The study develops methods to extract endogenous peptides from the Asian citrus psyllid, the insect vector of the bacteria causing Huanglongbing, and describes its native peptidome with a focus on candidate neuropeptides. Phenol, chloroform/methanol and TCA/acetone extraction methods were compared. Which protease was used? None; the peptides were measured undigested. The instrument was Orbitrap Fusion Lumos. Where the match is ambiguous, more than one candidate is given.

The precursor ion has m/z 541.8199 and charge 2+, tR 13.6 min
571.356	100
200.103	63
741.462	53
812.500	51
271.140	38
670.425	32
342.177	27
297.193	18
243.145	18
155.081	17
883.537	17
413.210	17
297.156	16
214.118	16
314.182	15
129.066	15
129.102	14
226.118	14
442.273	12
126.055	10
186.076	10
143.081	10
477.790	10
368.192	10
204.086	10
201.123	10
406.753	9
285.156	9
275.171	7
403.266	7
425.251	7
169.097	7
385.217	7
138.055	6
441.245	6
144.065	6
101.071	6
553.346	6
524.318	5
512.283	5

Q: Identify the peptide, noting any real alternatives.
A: GAAAAAVPAKGAK - firm

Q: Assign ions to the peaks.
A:
571.356	y6
200.103	b3
741.462	y8
812.500	y9
271.140	b4
670.425	y7
342.177	b5
297.193	internal PAK
243.145	a4
883.537	y10
413.210	b6
214.118	internal AAA
314.182	a5
129.066	b2
129.102	y1-18
442.273	y10^2
143.081	internal AA
477.790	y11^2
201.123	y2-17
406.753	y9^2
285.156	internal AAAA
275.171	y3
403.266	y4
425.251	internal PAKGA
169.097	internal PA
385.217	a6
101.071	a2
512.283	b7

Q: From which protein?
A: Small ribosomal subunit protein eS6 (LOC103506970, A0A3Q0INC1), residues 228 to 240.

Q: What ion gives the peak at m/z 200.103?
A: Identity of m/z 200.103: b3 - the first 3 residues (GAA), charge 1+.

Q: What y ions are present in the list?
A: y3, y4, y6, y7, y8, y9, y10 and y11.